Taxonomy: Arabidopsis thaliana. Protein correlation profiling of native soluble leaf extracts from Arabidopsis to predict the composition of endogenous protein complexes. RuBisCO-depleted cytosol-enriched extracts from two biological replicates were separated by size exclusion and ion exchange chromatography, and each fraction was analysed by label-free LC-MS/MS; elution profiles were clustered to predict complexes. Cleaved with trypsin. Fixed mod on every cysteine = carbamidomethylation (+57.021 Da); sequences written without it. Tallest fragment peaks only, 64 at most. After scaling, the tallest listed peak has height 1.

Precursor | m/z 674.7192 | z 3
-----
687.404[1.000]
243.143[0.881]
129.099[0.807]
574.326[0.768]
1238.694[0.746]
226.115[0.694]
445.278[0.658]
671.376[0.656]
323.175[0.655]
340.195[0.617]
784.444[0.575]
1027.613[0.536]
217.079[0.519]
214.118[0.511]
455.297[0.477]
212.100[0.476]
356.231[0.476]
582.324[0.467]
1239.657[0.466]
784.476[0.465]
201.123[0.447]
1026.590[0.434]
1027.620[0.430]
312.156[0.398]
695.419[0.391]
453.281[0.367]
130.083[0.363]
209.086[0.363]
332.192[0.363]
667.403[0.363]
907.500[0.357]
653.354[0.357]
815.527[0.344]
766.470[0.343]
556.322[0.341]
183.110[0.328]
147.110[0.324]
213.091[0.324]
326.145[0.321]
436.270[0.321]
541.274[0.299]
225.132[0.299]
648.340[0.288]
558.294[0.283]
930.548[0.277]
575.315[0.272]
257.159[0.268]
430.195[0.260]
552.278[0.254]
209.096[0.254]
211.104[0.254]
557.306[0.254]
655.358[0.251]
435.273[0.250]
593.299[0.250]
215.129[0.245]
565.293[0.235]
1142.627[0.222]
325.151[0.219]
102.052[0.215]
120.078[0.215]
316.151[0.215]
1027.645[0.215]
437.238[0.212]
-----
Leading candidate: ISEVNKIPDPNKIEIGQK (very high, 99%)
Elemental formula: C89H152N24O29 | Error: +9.9 ppm | Share of listed intensity explained: 41% | Measured neutral mass: 2021.136 Da | Order taken from the database: I1-S2, E3-K6, P8-D9, P10-K12, G16-Q17
Assignments:
-----
687.404[1.000] (y6+)
243.143[0.881] (?)
129.099[0.807] (?)
574.326[0.768] (y5+)
1238.694[0.746] (y11+)
226.115[0.694] (?)
445.278[0.658] (y4+)
671.376[0.656] (b6+)
323.175[0.655] (?)
340.195[0.617] (internal PNK)
784.444[0.575] (b7+)
1027.613[0.536] (?)
217.079[0.519] (?)
214.118[0.511] (?)
455.297[0.477] (internal VNKI)
212.100[0.476] (?)
356.231[0.476] (internal NKI)
582.324[0.467] (internal PNKIE)
1239.657[0.466] (?)
784.476[0.465] (?)
201.123[0.447] (b2+)
1026.590[0.434] (y9+)
1027.620[0.430] (?)
312.156[0.398] (b3-H2O+)
695.419[0.391] (?)
453.281[0.367] (internal NKIP)
130.083[0.363] (?)
209.086[0.363] (?)
332.192[0.363] (y3+)
667.403[0.363] (?)
907.500[0.357] (?)
653.354[0.357] (b6-H2O+)
815.527[0.344] (?)
766.470[0.343] (?)
556.322[0.341] (?)
183.110[0.328] (b2-H2O+)
147.110[0.324] (y1+)
213.091[0.324] (?)
326.145[0.321] (?)
436.270[0.321] (?)
541.274[0.299] (?)
225.132[0.299] (?)
648.340[0.288] (?)
558.294[0.283] (?)
930.548[0.277] (?)
575.315[0.272] (?)
257.159[0.268] (y2-H2O+)
430.195[0.260] (internal SEVN)
552.278[0.254] (internal PDPNK)
209.096[0.254] (?)
211.104[0.254] (?)
557.306[0.254] (?)
655.358[0.251] (?)
435.273[0.250] (?)
593.299[0.250] (?)
215.129[0.245] (?)
565.293[0.235] (?)
1142.627[0.222] (?)
325.151[0.219] (?)
102.052[0.215] (?)
120.078[0.215] (?)
316.151[0.215] (internal SEV)
1027.645[0.215] (?)
437.238[0.212] (?)
-----